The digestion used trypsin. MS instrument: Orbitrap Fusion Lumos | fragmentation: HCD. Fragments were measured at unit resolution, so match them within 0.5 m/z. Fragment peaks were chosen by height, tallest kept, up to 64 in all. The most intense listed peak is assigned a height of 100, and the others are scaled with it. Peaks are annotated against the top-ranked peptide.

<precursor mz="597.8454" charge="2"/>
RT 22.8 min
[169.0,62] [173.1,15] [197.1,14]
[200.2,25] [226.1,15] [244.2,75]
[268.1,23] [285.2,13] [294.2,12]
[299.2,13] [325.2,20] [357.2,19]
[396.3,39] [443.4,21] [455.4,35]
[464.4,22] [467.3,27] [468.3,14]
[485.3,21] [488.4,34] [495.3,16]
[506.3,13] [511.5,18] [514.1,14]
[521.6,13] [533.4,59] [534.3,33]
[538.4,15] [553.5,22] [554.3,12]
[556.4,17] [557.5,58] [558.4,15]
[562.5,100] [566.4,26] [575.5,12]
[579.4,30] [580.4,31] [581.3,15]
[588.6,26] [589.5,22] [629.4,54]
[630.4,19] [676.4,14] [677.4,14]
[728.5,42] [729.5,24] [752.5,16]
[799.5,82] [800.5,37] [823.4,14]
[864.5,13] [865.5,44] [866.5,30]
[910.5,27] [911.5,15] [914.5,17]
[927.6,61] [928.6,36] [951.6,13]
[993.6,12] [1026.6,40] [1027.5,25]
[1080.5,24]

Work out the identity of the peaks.
244.2: y2, 443.4: y4, 629.4: y6, 728.5: y7, 799.5: y8, 927.6: y9, 464.4: y9^2+, 1026.6: y10, 514.1: y10^2+, 562.5: y11^2+, 268.1: b3, 396.3: b4, 467.3: b5, 566.4: b6, 752.5: b8, 823.4: b9, 951.6: b10, 226.1: y2-H2O, 910.5: y9-NH3, 538.4: a6, 630.4: y6 isotope, 729.5: y7 isotope, 800.5: y8 isotope, 911.5: y9-NH3 isotope, 928.6: y9 isotope, 1027.5: y10 isotope

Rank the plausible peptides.
APVQAVGEAKPK
Assignment confidence: 99%

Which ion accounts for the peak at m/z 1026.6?
That's y10 at m/z 1026.6, in other words the last 10 residues (VQAVGEAKPK), charge 1+.

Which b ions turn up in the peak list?
b3, b4, b5, b6, b8, b9 and b10.

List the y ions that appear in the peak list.
y2, y4, y6, y7, y8, y9, y10 and y11.

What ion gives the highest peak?
The ion y11^2+ gives the peak at m/z 562.5; it corresponds to the last 11 residues (PVQAVGEAKPK), charge 2+.